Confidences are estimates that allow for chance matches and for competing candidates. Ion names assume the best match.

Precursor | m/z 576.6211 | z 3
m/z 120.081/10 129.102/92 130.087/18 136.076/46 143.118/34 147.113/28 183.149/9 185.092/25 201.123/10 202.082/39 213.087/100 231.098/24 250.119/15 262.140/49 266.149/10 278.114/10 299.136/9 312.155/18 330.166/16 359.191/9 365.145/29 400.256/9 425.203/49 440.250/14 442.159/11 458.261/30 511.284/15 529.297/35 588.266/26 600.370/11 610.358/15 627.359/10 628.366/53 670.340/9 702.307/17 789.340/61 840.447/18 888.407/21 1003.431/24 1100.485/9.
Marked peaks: y1+ +K = 147.11; y2+ +D = 262.14; y3+ +Y = 425.20; y4+ +Y = 588.27; y5+ +N = 702.31; y6+ +S = 789.34; y7+ +V = 888.41; y8+ +D = 1003.43; y9+ +P = 1100.49; b4+ = 400.26; b5+ +E = 529.30; b6+ +V = 628.37; b8+ +PD = 840.45; y1-H2O+ = 129.10; y1-NH3+ = 130.09; b5-H2O+ = 511.28; b6-H2O+ = 610.36; a2+ = 143.12; a6+ = 600.37; int(PD-CO) = 185.09; int(SN) = 202.08; int(PD) = 213.09; int(TE) = 231.10; int(NY-CO) = 250.12; int(NY) = 278.11; int(VPD) = 312.16; int(TEV) = 330.17; int(KTE) = 359.19; int(SNY) = 365.15; int(YYD) = 442.16; int(KTEV) = 458.26; imm. Y = 136.08
Peptide matches: {"GIKTEVPDVSNYYDK": "99%"}
PTMs: none; Precursor mass error: +0.1 ppm; Explained intensity: 92%; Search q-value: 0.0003; From protein: Elongation factor 2 (AA0117_g10212, A0A177DKK1); Location: 828-842; Measured neutral mass: 1726.841 Da

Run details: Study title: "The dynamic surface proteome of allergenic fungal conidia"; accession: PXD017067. Sample conditions: organism: Alternaria alternata; material: resting conidia. Digestion protease: trypsin. Recorded on Q Exactive.